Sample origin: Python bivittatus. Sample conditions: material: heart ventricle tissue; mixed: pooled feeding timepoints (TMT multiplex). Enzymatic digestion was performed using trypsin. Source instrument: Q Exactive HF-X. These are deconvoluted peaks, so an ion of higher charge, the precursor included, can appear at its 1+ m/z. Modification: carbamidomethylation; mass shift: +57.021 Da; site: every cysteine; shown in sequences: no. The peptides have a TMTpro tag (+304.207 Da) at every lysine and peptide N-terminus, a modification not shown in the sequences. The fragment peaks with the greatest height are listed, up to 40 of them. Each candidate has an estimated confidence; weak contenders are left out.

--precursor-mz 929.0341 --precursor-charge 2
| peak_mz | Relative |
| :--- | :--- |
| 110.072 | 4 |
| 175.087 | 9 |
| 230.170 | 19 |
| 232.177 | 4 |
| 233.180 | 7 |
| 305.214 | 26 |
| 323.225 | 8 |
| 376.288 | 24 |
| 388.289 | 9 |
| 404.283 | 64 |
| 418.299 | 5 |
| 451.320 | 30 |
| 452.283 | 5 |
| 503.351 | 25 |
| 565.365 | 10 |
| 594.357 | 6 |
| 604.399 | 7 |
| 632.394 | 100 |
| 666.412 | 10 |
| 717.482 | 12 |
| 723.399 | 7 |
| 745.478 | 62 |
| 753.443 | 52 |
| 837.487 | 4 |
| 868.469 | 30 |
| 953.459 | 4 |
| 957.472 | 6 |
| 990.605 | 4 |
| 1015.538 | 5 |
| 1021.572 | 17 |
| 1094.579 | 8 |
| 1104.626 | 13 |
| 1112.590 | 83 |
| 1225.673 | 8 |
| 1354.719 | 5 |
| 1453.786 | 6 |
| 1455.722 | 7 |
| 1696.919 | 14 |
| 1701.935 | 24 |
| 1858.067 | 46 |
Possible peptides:
- VVEIPFN(deam)STNK - confident
Calculated monoisotopic mass: 1856.0541 Da
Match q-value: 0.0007
Protein match: Sodium/potassium-transporting ATPase subunit alpha (LOC103054113, A0A9F2R4B3)
Measured neutral mass: 1856.054 Da
Order taken from the database: none
Peak identities: 451.320: y1, 565.365: y2, 666.412: y3, 753.443: y4, 868.469: y5, 1015.538: y6, 1112.590: y7, 1225.673: y8, 1354.719: y9, 1453.786: y10, 404.283: b1, 503.351: b2, 632.394: b3, 745.478: b4, 1104.626: b7, 1094.579: y7-18, 376.288: a1, 604.399: a3, 717.482: a4, 305.214: whole tag